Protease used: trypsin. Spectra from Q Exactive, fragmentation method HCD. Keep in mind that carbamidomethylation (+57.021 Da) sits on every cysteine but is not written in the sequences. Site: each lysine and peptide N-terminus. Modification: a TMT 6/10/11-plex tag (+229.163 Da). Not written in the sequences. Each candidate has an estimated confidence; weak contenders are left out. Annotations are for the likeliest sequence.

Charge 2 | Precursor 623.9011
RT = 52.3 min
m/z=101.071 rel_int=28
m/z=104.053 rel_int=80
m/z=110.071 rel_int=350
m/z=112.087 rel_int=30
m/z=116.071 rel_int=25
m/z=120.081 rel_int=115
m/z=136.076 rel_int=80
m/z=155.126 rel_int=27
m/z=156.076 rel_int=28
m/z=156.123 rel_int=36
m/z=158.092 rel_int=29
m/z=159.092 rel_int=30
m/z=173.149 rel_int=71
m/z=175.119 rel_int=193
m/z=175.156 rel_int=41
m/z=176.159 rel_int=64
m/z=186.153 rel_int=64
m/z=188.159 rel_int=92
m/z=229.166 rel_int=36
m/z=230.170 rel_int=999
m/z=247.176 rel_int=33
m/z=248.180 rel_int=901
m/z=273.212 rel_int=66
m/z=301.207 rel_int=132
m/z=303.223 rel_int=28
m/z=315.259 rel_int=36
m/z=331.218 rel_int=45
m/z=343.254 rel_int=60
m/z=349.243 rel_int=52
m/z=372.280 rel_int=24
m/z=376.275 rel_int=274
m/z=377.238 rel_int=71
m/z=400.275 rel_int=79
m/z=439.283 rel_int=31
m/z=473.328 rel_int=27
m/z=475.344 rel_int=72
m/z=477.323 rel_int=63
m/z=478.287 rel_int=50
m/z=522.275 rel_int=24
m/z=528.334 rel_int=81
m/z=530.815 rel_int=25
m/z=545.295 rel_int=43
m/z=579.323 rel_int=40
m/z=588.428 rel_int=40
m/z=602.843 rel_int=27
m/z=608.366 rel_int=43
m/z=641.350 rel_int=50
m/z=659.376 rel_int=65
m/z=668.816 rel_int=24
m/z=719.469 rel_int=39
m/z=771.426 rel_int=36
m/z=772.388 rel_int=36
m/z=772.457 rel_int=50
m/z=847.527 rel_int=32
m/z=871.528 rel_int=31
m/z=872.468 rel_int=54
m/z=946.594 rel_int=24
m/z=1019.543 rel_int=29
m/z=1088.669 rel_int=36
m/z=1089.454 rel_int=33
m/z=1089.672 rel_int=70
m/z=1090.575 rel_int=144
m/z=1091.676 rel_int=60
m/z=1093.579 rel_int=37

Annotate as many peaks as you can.
101.071 Q immonium | 104.053 M immonium | 230.170 intact tag | 273.212 a1 | 301.207 b1 | 372.280 a2 | 376.275 y1 | 400.275 b2 | 475.344 y2 | 528.334 b3 | 588.428 y3 | 659.376 b4 | 719.469 y4 | 772.457 b5 | 847.527 y5 | 871.528 b6 | 946.594 y6

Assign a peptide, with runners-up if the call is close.
- AVQMLVK	secure

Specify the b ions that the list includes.
b1, b2, b3, b4, b5 and b6.

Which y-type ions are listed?
y1, y2, y3, y4, y5 and y6.